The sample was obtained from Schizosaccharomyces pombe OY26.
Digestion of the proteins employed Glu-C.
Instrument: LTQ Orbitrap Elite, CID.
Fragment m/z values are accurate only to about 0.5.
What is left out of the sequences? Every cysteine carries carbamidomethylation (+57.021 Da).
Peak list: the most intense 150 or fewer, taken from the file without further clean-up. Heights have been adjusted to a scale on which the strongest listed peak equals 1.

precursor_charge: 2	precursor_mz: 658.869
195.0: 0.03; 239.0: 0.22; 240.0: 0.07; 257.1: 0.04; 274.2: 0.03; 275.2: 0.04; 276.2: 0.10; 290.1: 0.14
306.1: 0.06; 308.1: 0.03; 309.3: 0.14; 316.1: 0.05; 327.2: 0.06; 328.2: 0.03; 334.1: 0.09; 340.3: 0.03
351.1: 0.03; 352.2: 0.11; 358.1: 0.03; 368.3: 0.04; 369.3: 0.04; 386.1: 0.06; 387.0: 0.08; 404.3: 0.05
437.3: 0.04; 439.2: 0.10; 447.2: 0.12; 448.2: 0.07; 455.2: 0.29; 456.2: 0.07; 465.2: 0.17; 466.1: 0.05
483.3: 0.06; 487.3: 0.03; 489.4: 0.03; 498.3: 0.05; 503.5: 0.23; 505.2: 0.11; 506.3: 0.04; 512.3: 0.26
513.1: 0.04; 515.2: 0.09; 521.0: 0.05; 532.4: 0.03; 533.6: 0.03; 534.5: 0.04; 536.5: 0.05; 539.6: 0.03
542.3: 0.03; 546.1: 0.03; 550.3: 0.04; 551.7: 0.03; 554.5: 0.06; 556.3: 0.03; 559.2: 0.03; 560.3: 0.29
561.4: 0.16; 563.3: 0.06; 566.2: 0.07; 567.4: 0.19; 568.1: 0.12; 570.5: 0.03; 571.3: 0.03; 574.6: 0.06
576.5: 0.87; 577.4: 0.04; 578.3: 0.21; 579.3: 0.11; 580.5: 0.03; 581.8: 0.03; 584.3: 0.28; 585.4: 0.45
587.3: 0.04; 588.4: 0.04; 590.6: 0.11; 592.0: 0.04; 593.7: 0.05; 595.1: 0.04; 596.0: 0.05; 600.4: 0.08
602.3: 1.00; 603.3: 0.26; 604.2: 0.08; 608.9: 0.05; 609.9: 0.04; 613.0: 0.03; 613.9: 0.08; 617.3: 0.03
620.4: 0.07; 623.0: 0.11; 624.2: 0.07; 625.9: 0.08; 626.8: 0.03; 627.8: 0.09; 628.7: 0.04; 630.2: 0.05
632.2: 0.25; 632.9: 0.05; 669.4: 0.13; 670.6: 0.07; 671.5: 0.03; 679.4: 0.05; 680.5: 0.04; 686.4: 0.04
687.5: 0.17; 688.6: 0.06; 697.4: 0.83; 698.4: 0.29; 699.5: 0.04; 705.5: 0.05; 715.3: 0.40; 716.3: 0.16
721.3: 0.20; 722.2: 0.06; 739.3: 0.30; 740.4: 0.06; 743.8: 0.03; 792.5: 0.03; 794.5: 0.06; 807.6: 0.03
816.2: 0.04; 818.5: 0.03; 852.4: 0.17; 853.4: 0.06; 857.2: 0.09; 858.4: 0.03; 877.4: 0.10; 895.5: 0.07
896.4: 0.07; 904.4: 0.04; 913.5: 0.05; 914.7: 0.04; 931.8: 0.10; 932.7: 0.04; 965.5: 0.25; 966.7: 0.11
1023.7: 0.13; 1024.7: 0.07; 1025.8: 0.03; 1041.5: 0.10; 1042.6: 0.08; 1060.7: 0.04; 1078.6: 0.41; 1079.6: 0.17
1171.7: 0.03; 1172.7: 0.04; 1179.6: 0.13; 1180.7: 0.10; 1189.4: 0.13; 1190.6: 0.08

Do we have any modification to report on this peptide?
No, none.

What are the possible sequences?
HTIILHPTQKE
Chance of being right: 99%

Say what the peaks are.
- 239.0: b2
- 276.2: y2
- 334.1: b3-H2O
- 352.2: b3
- 386.1: y3-H2O
- 437.3: a4
- 447.2: b4-H2O
- 465.2: b4
- 466.1: b4 M+1
- 505.2: y4
- 506.3: y4 M+1
- 560.3: b5-H2O
- 578.3: b5
- 579.3: b5 M+1
- 584.3: y5-H2O
- 585.4: b10++
- 590.6: y10++
- 602.3: y5
- 603.3: y5 M+1
- 697.4: b6-H2O
- 698.4: b6-H2O M+1
- 715.3: b6
- 716.3: b6 M+1
- 721.3: y6-H2O
- 739.3: y6
- 740.4: y6 M+1
- 852.4: y7
- 853.4: y7 M+1
- 895.5: b8-H2O
- 913.5: b8
- 965.5: y8
- 966.7: y8 M+1
- 1041.5: b9
- 1042.6: b9 M+1
- 1078.6: y9
- 1079.6: y9 M+1
- 1179.6: y10
- 1180.7: y10 M+1

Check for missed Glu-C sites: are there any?
No missed sites.

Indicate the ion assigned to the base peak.
The annotation at m/z 602.3 is y5, which stands for the last 5 residues (PTQKE), charge 1+.